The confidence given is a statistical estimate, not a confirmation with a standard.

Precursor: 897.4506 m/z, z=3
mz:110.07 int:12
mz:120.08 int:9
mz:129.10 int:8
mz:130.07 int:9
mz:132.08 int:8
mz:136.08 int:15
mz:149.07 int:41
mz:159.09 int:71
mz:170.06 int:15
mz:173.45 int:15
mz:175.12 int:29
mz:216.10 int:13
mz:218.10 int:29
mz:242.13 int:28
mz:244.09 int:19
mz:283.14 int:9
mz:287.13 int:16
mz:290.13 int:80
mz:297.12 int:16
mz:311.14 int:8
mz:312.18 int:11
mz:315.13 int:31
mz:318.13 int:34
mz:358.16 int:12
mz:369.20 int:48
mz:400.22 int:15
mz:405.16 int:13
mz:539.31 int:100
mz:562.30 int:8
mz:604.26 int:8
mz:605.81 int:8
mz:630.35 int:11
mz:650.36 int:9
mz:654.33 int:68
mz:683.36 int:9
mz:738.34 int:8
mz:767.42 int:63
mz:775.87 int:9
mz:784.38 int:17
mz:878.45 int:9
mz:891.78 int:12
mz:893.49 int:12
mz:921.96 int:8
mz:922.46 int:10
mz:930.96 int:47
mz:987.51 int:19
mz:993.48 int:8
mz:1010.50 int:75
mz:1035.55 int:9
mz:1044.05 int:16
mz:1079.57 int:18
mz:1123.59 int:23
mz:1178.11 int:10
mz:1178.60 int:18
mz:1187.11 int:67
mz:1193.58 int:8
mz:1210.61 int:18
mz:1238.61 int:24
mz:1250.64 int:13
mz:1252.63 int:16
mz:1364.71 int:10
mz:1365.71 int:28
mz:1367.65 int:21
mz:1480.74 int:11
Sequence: WMSQALIHSGVIEDLNELDGIGHR, probability 99%
Elemental formula: C117H184N34O37S; Matched intensity: 76%; Cleavages seen: 18 of 23; Source protein: Acetate kinase (ackA, A0AA86ALM5); Precursor neutral mass: 2689.330 Da
Ion assignments:
- immonium H, 110.07
- immonium W, 159.09
- y1, 175.12
- internal-SQ, 216.10
- internal-NE, 244.09
- internal-SQA, 287.13
- a2, 290.13
- y2, 312.18
- b2, 318.13
- internal-IED, 358.16
- y3, 369.20
- internal-SQAL, 400.22
- b3, 405.16
- y5, 539.31
- y10²⁺, 562.30
- b5, 604.26
- b11²⁺, 605.81
- y6, 654.33
- y7, 767.42
- b14-NH3²⁺, 775.87
- b14²⁺, 784.38
- y8-H2O, 878.45
- parent-NH3³⁺, 891.78
- y17-H2O²⁺, 921.96
- y17-NH3²⁺, 922.46
- y17²⁺, 930.96
- y18²⁺, 987.51
- y9-NH3, 993.48
- y9, 1010.50
- y19²⁺, 1044.05
- y20²⁺, 1079.57
- y10, 1123.59
- y22-H2O²⁺, 1178.11
- y22-NH3²⁺, 1178.60
- y22²⁺, 1187.11
- b11-NH3, 1193.58
- b11, 1210.61
- y11, 1238.61
- y23²⁺, 1252.63
- y12, 1367.65
- y13, 1480.74

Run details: Organisms in this study: Sulfurospirillum multivorans and Sulfurospirillum cavolei NBRC 109482. Sample conditions: material: cells; extract: crude extract, short SDS gel cleanup. Proteins were cut into peptides with trypsin. The fragmentation method was HCD, and the measurements were made on Orbitrap Fusion.